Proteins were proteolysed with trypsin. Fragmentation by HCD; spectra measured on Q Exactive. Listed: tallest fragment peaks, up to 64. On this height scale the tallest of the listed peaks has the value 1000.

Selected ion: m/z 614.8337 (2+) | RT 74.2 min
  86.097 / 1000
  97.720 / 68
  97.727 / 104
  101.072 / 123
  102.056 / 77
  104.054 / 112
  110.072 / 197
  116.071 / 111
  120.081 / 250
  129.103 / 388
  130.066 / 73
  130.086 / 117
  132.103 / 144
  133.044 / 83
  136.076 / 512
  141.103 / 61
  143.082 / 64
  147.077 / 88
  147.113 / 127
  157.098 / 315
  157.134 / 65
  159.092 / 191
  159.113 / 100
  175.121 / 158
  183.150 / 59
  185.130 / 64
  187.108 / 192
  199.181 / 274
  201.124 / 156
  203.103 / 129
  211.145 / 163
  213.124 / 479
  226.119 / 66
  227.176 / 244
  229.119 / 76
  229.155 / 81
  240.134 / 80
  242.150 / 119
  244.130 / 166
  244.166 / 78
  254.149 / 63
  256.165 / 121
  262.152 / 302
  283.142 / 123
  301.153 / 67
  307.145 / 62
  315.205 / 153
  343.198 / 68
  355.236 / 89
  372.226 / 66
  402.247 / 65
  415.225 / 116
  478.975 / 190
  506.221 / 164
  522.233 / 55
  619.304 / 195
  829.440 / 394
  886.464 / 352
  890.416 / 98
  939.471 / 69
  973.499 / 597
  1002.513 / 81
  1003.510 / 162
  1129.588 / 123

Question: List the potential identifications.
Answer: VGVSGPLLEDSR (99%)

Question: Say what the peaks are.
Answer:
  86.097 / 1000 imm(L/I)
  97.720 / 68 ?
  97.727 / 104 ?
  101.072 / 123 ?
  102.056 / 77 imm(E)
  104.054 / 112 ?
  110.072 / 197 ?
  116.071 / 111 ?
  120.081 / 250 ?
  129.103 / 388 a2
  130.066 / 73 ?
  130.086 / 117 ?
  132.103 / 144 ?
  133.044 / 83 ?
  136.076 / 512 ?
  141.103 / 61 ?
  143.082 / 64 ?
  147.077 / 88 ?
  147.113 / 127 ?
  157.098 / 315 b2
  157.134 / 65 ?
  159.092 / 191 ?
  159.113 / 100 internal VS-CO
  175.121 / 158 y1
  183.150 / 59 internal PL-CO
  185.130 / 64 ?
  187.108 / 192 internal VS
  199.181 / 274 internal LL-CO
  201.124 / 156 ?
  203.103 / 129 ?
  211.145 / 163 internal PL
  213.124 / 479 ?
  226.119 / 66 internal GVS-H2O
  227.176 / 244 internal LL
  229.119 / 76 ?
  229.155 / 81 ?
  240.134 / 80 ?
  242.150 / 119 ?
  244.130 / 166 internal GVS
  244.166 / 78 ?
  254.149 / 63 ?
  256.165 / 121 b3
  262.152 / 302 y2
  283.142 / 123 ?
  301.153 / 67 internal GVSG
  307.145 / 62 ?
  315.205 / 153 a4
  343.198 / 68 b4
  355.236 / 89 ?
  372.226 / 66 ?
  402.247 / 65 ?
  415.225 / 116 y7++
  478.975 / 190 ?
  506.221 / 164 y4
  522.233 / 55 ?
  619.304 / 195 y5
  829.440 / 394 y7
  886.464 / 352 y8
  890.416 / 98 ?
  939.471 / 69 ?
  973.499 / 597 y9
  1002.513 / 81 ?
  1003.510 / 162 ?
  1129.588 / 123 y11

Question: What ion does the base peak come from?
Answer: mz=86.097; ion=imm(L/I); description=the immonium ion of leucine or isoleucine

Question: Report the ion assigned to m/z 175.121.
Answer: m/z 175.121 is assigned as y1, that is, the last residue (R), charge 1+.

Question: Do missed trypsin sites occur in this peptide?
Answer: No missed cleavages.

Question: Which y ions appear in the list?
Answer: y1, y2, y4, y5, y7, y8, y9 and y11.